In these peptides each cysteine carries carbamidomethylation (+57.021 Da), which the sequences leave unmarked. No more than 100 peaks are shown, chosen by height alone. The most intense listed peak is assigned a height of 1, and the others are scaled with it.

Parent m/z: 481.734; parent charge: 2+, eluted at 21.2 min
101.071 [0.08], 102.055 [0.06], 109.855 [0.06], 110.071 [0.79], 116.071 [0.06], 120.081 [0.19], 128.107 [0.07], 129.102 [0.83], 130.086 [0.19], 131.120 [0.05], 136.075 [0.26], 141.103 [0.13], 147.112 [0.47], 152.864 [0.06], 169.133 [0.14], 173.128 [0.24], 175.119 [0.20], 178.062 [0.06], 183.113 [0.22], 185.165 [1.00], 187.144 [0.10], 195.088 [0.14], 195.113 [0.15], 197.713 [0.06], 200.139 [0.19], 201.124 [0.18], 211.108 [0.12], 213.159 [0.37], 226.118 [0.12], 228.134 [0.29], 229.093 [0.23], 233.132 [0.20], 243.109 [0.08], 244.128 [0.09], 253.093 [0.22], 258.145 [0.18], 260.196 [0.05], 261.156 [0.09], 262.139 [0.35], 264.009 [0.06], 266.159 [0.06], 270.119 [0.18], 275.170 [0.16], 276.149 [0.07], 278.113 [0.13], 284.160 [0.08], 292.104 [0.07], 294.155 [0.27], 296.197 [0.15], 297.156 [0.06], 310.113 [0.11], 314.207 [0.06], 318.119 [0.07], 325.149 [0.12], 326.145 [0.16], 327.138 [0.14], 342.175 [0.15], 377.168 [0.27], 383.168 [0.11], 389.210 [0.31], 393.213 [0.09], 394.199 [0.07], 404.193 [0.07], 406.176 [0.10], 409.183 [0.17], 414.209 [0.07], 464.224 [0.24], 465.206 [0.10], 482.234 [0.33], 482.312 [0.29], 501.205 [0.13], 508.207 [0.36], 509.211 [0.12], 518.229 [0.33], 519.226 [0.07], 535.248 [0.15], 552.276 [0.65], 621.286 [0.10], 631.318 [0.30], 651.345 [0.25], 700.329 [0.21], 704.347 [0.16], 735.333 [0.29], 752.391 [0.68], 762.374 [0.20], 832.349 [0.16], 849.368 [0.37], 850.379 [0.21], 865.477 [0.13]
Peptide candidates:
- INNIMDDK | 99%
Formula: C39H67N11O15S | Explained intensity: 27% | Bonds covered: 7 of 7 | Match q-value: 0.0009 | Measured neutral mass: 961.453 Da | Stretches of unproven order: none
Matched peaks:
129.10 → y1-H2O
130.09 → y1-NH3
147.11 → y1
200.14 → a2
211.11 → b2-NH3
228.13 → b2
244.13 → y2-H2O
262.14 → y2
325.15 → b3-NH3
342.18 → b3
377.17 → y3
508.21 → y4
509.21 → y4 M+1
621.29 → y5
735.33 → y6
832.35 → y7-NH3
849.37 → y7
850.38 → y7 M+1

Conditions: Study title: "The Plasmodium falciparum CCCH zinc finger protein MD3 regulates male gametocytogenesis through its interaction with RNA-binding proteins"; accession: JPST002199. The sample: organism: Plasmodium falciparum. The proteins had been digested by trypsin. Method used for fragmentation: HCD.